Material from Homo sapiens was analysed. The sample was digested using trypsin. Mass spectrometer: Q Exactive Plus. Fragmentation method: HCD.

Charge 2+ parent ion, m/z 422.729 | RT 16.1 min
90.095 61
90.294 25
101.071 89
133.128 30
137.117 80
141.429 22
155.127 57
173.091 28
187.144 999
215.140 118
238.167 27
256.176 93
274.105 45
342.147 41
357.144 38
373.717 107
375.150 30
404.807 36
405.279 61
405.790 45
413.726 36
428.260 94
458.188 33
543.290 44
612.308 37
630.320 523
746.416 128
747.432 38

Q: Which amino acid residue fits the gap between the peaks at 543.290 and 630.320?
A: The gap comes to 87.030. The residue that fits is serine (S), residue mass 87.032.

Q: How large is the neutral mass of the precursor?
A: 843.443 Da, which is the difference m/z − 1.00728 multiplied by 2.

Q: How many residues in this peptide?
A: 8 residues in total.

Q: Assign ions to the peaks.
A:
* 155.127 = y1 +K[Label:13C(6)15N(2)]
* 256.176 = y2 +T
* 428.260 = y4 +AT
* 543.290 = y5 +D
* 630.320 = y6 +S
* 215.140 = b2 +TL
* 137.117 = y1-H2O
* 238.167 = y2-H2O
* 612.308 = y6-H2O
* 187.144 = a2
* 413.726 = prec-H2O 2+
* 173.091 = AT internal
* 274.105 = SDA internal
* 375.150 = SDAT internal

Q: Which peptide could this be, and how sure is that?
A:
1) TLSDATTK[Label:13C(6)15N(2)] (almost certain, 99%)

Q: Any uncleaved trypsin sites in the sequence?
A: Missed cleavages: none.